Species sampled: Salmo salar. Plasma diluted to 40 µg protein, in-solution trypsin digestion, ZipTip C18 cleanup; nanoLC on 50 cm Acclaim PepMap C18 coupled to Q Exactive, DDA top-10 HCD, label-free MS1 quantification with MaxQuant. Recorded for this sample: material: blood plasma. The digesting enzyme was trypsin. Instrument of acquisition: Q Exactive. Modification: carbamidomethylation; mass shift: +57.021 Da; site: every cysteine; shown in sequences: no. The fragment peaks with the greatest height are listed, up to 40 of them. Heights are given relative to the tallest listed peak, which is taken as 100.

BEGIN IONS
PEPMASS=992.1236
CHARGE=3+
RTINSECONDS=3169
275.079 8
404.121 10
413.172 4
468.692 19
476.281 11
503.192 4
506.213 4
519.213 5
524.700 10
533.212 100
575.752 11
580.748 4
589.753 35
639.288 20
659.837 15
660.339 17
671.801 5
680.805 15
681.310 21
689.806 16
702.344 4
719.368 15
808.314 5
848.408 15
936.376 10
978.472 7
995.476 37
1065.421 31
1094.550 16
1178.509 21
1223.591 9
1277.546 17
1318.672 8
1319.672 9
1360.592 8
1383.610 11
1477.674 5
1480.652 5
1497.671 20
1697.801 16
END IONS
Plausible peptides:
- GSHSHGMGGQEIVTVNCEVFENENSKK, very strong
Mods: only the fixed ones
Molecular formula: C122H192N38O45S2
Share of listed intensity explained: 88%
Backbone bonds with an ion: 15 of 26
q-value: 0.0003
Species: Salmo salar
Assignments: 275.079 (internal NC); 404.121 (internal NCE); 468.692 (b10++); 476.281 (y4); 503.192 (internal VNCE); 506.213 (b5); 524.700 (b11-NH3++); 533.212 (b11++); 580.748 (b12-H2O++); 589.753 (b12++); 639.288 (b13++); 680.805 (b14-H2O++); 681.310 (b14-NH3++); 689.806 (b14++); 702.344 (y6-NH3); 719.368 (y6); 808.314 (b9); 848.408 (y7); 936.376 (b10); 978.472 (y8-NH3); 995.476 (y8); 1065.421 (b11); 1094.550 (y9); 1178.509 (b12); 1223.591 (y10); 1277.546 (b13); 1360.592 (b14-H2O); 1383.610 (y11); 1477.674 (b15); 1480.652 (y12-NH3); 1497.671 (y12); 1697.801 (y14)